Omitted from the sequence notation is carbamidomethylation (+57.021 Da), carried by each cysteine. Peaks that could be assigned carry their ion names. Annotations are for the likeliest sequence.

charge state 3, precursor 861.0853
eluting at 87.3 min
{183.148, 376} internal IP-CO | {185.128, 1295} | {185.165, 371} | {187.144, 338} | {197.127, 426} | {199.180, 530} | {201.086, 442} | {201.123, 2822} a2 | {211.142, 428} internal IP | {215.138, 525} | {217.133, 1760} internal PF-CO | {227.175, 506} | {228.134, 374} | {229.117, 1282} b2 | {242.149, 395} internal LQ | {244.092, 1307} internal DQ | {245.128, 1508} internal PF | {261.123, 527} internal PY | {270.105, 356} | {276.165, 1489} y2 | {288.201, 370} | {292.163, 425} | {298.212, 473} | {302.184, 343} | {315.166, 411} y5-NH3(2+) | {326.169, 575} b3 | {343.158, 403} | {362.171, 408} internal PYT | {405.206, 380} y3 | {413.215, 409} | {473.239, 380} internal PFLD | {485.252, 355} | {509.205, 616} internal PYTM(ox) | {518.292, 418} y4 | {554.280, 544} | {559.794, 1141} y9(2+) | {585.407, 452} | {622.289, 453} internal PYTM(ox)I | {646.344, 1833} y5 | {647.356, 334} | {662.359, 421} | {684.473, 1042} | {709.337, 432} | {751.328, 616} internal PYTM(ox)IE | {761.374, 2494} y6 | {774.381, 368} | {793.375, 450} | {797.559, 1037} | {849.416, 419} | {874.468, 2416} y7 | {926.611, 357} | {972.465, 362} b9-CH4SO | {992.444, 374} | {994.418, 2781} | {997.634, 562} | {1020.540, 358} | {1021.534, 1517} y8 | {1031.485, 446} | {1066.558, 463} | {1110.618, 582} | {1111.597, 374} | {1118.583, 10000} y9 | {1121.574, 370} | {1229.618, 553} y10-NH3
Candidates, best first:
1) DIPYTM(ox)IEGADLQPFLDQLETR, 0.90
Mods: oxidation on M6
Calculated mass: 2580.2418 Da
Precursor mass error: -3.0 ppm
Explained intensity: 64%
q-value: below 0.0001
Order not fixed by the main ion series: D1-I2, Y4-Q13, T21-R22

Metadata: Sample: Phaeodactylum tricornutum. Sample conditions: material: cells. Digestion: trypsin. The instrument in this experiment was Q Exactive Plus.